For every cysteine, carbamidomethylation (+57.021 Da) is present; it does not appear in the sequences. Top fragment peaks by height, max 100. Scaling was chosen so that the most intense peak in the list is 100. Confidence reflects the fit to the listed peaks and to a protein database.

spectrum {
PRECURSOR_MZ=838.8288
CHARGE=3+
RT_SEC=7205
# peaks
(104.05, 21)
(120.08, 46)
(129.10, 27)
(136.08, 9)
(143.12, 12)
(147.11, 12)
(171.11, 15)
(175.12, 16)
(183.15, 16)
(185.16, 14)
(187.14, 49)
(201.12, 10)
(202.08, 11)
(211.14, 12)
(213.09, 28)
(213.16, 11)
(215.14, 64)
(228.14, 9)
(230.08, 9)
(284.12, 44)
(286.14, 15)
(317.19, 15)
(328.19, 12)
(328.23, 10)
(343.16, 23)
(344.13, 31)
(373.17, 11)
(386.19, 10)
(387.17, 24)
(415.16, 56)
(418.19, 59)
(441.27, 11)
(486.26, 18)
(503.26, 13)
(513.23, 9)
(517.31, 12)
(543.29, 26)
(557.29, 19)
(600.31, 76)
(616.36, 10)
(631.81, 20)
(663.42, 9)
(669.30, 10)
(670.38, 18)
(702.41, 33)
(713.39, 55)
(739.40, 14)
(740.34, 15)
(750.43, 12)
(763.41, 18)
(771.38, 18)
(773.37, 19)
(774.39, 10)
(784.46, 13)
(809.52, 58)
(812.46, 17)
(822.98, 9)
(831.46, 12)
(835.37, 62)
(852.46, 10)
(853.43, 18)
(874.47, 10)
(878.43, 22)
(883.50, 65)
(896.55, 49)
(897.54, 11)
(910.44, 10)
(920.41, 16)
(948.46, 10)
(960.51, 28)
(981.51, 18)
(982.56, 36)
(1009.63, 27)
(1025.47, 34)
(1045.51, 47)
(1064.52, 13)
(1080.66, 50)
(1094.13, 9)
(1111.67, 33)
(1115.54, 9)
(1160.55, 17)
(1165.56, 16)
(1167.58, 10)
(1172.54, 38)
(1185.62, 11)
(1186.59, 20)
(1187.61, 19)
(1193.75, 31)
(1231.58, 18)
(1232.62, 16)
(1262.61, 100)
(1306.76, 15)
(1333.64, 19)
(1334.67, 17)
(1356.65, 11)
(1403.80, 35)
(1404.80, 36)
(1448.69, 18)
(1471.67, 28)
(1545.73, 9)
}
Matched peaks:
600.31 → y7+
883.50 → y10+
215.14 → b2+
713.39 → y8+
187.14 → a2+
982.56 → y11+
1404.80 → y16+ iso1
1403.80 → y16+
702.41 → y16++
1111.67 → b10+
129.10 → y1-H2O+
543.29 → y6+
343.16 → int IND
557.29 → b5+
670.38 → b6+
1306.76 → y15+
739.40 → b7-H2O+
750.43 → y17-NH3++
147.11 → y1+
328.23 → b3+
822.98 → y18++
228.14 → int GGI
1094.13 → y23++
Potential peptides:
* TLINDLSIKLPPGGIVGIIGPNGAGK - 0.99
Formula: C114H196N30O33 | Calculated mass: 2513.4581 Da | Error: +2.6 ppm | Share of listed intensity explained: 29% | Bonds covered: 13 of 25 | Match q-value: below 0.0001 | Observed mass: 2513.465 Da | Residues whose order the peaks leave open: T1-L2, N4-D5, S7-I8, K9-L10, P12-I15, G17-I18, P21-G25
Looks chimeric with: DRNPDAALGDFIADPLPPM[Oxidation]DFGR, charge 3, m/z 839.39; its peaks: y1+ 175.12, b6+ 669.30, y7+ 835.37, b9+ 910.44, y8+ 948.46, b10+ 1025.47, y9+ 1045.51, b11+ 1172.54, y11+ 1231.58, b13+ 1356.65, b14+ 1471.67

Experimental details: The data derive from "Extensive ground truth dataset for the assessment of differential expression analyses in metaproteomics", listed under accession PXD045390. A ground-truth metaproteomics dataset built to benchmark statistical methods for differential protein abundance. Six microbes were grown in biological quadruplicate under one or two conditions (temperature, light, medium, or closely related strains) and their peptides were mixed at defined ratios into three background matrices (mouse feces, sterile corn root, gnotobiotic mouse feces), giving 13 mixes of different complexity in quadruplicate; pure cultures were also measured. Proteins were digested with trypsin. The instrument was Orbitrap Exploris 480, and the fragmentation method was HCD.